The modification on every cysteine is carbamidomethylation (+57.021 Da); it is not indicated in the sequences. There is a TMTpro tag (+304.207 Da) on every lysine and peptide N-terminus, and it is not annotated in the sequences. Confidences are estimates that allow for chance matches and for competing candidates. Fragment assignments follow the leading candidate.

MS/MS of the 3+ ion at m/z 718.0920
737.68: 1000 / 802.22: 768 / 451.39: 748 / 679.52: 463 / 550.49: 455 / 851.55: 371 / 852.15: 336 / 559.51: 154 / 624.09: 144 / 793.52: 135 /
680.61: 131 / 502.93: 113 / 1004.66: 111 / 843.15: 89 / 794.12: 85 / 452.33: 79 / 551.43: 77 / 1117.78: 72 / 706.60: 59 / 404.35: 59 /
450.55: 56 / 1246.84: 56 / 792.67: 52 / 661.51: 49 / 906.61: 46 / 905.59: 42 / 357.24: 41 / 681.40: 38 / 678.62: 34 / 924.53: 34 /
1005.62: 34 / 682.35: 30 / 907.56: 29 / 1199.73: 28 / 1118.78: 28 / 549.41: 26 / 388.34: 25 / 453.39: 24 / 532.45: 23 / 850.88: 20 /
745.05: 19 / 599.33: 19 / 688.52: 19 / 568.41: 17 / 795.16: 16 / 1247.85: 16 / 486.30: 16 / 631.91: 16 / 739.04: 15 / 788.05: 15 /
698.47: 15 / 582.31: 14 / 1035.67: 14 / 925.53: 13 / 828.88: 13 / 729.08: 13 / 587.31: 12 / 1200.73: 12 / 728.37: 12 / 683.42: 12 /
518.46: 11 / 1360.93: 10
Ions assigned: 451.39 y1 | 550.49 y2 | 906.61 y5 | 404.35 b1 | 905.59 b6 | 1004.66 b7 | 502.93 b7 2+ | 1117.78 b8 | 559.51 b8 2+ | 1246.84 b9 | 624.09 b9 2+ | 802.22 b12 2+ | 851.55 b13 2+ | 532.45 y2-H2O | 679.52 y3 or b4 | 737.68 y10 2+ or b11 2+ | 452.33 y1 M+1 | 907.56 y5 M+1 | 1005.62 b7 M+1 | 1118.78 b8 M+1
Sequences that fit:
#1 VFGAPEVLENLEVK (confidence 99%)
Molecular formula: C87[13C]14H164N18[15N]4O28 | Calculated mass: 2151.2437 Da | Matched intensity: 74% | Protein: Nuclear pore membrane glycoprotein 210 (NUP210, Q8TEM1) | Species: Homo sapiens | Measured neutral mass: 2151.254 Da

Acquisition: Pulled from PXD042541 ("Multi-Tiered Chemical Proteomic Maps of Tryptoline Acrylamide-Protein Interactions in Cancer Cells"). Taxonomy: Homo sapiens. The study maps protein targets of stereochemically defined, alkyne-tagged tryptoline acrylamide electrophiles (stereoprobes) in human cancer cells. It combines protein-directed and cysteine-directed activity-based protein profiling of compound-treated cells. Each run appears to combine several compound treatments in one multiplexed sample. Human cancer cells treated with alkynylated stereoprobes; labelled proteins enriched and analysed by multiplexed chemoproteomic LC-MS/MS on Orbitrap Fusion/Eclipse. Sample conditions: strain: Ramos; material: cells. Proteolysis was carried out with trypsin. Fragmentation type: CID. The fragment scans are low resolution (about ±0.5 m/z).